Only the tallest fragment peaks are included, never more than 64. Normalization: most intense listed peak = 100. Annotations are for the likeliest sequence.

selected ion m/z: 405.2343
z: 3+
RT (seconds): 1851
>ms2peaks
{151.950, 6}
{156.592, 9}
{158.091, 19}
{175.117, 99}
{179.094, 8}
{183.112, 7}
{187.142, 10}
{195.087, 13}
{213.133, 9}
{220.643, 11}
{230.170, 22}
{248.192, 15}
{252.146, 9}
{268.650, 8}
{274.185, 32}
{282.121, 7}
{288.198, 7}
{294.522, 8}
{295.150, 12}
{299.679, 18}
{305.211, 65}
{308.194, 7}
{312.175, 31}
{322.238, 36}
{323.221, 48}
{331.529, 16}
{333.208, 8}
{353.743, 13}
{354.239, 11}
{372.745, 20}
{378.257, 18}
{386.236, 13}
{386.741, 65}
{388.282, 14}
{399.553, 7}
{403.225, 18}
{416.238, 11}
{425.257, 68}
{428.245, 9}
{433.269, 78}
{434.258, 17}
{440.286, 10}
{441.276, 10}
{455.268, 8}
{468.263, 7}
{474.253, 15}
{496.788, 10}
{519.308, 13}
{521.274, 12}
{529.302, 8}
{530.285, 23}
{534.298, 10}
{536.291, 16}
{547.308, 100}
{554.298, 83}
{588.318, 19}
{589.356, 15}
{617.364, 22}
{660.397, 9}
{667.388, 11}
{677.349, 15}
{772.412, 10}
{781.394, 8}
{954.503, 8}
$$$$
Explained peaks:
156.592 y2++
158.091 y1-NH3+
175.117 y1+
213.133 y3++
268.650 y4-H2O++
295.150 y2-NH3+
305.211 tag ion
312.175 y2+
399.553 precursor-NH3+++
425.257 y3+
433.269 b1+
529.302 b2-H2O+
530.285 b2-NH3+
536.291 y4-H2O+
547.308 b2+
554.298 y4+
660.397 b3+
667.388 y5+
772.412 b4-NH3+
Sequences that fit:
1. [TMTpro]-QNLEIHR, probability 0.99
Modified residues: a TMTpro tag on the N-terminus
Theoretical neutral mass: 1212.6900 Da
Precursor mass error: -7.3 ppm
Backbone bonds with an ion: 6 of 6
Order taken from the database: none

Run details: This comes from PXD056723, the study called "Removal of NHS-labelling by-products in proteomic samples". Species listed for the study: Homo sapiens and Bos taurus. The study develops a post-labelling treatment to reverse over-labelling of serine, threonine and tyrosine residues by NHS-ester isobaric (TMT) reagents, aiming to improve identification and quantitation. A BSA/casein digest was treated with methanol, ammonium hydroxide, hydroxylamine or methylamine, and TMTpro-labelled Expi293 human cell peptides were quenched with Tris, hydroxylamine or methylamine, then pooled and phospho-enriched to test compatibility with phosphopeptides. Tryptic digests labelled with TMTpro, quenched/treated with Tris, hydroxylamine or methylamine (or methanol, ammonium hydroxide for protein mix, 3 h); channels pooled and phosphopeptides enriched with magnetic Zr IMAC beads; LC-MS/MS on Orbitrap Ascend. Conditions of this sample: strain: Expi293; material: cell line tryptic peptides; treatment: Tris quench. Proteins were proteolysed with trypsin. The instrument in this experiment was Orbitrap Ascend; ions were fragmented by HCD.